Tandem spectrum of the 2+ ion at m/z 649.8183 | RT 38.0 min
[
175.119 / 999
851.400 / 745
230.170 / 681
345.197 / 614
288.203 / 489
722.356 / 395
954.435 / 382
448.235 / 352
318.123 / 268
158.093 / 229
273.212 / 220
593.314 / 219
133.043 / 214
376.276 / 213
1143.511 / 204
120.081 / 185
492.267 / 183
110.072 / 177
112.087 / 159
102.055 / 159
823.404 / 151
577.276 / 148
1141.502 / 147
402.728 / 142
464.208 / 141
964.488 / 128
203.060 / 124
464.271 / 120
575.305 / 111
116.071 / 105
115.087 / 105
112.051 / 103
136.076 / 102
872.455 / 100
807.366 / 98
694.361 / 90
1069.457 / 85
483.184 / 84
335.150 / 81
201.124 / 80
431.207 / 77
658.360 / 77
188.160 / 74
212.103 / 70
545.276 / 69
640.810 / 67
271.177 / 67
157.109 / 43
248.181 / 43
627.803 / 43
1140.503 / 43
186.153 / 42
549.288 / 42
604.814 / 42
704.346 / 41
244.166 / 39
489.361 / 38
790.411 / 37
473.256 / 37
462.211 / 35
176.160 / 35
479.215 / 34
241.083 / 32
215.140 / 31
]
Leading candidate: [TMT6plex]-DFTEEIC[Carbamidomethyl]R - near certain
Explained intensity: 66%; Bonds covered: 7 of 7; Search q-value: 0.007; From protein: Isocitrate dehydrogenase [NAD] subunit alpha, mitochondrial (Idh3a, Q9D6R2); Species: Mus musculus; Measured neutral mass: 1297.622 Da; Cleavage: one end was not made by the enzyme; Order taken from the database: none
Peak labels: 102.055 is imm. E; 112.087 is imm. R-NH3; 120.081 is imm. F; 133.043 is imm. C(cam); 157.109 is y1-H2O; 158.093 is y1-NH3; 175.119 is y1; 230.170 is whole tag; 318.123 is y2-NH3; 335.150 is y2; 345.197 is b1; 431.207 is y3-NH3; 448.235 is y3; 464.271 is a2; 492.267 is b2; 575.305 is b3-H2O; 577.276 is y4; 593.314 is b3; 640.810 is p-H2O++; 694.361 is a4; 704.346 is b4-H2O; 722.356 is b4; 807.366 is y6; 823.404 is a5; 851.400 is b5; 954.435 is y7; 964.488 is b6

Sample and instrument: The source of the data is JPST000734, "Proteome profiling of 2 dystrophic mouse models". Sample from Mus musculus. Sample details: strain: C57BL/6 background; material: tibialis anterior muscle; health: mixed: healthy and Duchenne muscular dystrophy models; multiplexed genotypes: wild type, mdx, mdx52 (3 mice each); fraction: IEF fraction 18. Peptides were produced with trypsin as the protease. Instrument: Q Exactive; fragmentation: HCD.